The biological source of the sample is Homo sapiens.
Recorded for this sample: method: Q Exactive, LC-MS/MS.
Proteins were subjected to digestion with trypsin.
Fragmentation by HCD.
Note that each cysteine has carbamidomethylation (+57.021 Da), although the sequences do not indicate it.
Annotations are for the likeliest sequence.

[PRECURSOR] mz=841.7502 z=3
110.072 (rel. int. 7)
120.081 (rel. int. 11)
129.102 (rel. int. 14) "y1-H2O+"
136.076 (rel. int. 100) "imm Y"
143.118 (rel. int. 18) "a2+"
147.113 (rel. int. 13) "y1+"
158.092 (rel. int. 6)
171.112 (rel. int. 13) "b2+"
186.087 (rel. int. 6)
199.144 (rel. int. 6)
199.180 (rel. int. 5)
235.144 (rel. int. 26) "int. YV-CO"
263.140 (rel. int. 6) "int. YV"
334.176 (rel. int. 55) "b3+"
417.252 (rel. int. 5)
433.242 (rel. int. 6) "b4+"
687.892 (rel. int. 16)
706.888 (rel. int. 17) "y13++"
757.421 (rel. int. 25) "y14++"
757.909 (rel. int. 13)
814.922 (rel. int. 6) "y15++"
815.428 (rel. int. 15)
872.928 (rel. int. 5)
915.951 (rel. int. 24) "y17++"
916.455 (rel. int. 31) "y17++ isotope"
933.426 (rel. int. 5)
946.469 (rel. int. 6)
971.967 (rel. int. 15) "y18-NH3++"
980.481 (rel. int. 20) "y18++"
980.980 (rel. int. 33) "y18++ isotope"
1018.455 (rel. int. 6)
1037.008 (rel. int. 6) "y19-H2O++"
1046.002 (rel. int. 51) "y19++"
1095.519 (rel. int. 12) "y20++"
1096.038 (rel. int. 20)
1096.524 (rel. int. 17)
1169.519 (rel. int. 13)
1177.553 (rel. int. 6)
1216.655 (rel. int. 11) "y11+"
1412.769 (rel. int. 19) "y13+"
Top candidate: GIYVMESDDTPVTESDLSRAPIK
Confidence in the match: high, 90%
Precursor error: +3.1 ppm | Intensity explained: 76% | Cleavages seen: 10 of 22 | Protein's organism: Homo sapiens | Residues whose order the peaks leave open: G1-I2, S7-D8, P11-V12, T13-I22